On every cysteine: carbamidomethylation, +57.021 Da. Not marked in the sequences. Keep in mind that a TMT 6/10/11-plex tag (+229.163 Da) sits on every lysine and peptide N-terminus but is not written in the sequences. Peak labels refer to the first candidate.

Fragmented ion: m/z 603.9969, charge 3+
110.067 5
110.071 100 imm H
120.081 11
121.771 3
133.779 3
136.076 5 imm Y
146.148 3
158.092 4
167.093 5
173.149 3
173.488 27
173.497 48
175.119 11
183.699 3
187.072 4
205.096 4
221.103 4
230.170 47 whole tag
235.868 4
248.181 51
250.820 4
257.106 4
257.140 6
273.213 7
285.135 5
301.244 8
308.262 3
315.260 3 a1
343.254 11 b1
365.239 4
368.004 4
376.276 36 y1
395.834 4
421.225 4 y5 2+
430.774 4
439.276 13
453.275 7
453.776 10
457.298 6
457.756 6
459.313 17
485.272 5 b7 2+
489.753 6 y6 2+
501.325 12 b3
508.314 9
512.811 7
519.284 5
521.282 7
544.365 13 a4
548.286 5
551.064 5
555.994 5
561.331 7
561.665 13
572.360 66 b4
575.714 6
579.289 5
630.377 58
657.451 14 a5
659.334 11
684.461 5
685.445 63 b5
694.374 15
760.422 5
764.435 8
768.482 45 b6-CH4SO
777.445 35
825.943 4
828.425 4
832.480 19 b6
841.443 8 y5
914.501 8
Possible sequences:
1) LTGAIM[Oxidation]HYGNMK - 0.98
Error: +0.3 ppm; Matched intensity: 46%; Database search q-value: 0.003; Residues whose order the peaks leave open: T2-G3, Y8-M11

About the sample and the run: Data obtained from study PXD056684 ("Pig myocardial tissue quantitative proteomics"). Species sampled: Sus scrofa domesticus. The study asks how low cumulative doses of doxorubicin affect the myocardium of pigs with pre-existing left ventricular pressure overload from aortic banding. Sixteen pigs were split into control, doxorubicin, banding and banding plus doxorubicin groups, and the heart tissue was analysed by TMT10plex quantitative proteomics, with groups mixed within each multiplex run. Cleavage enzyme: trypsin. Acquisition: HCD on Orbitrap Fusion.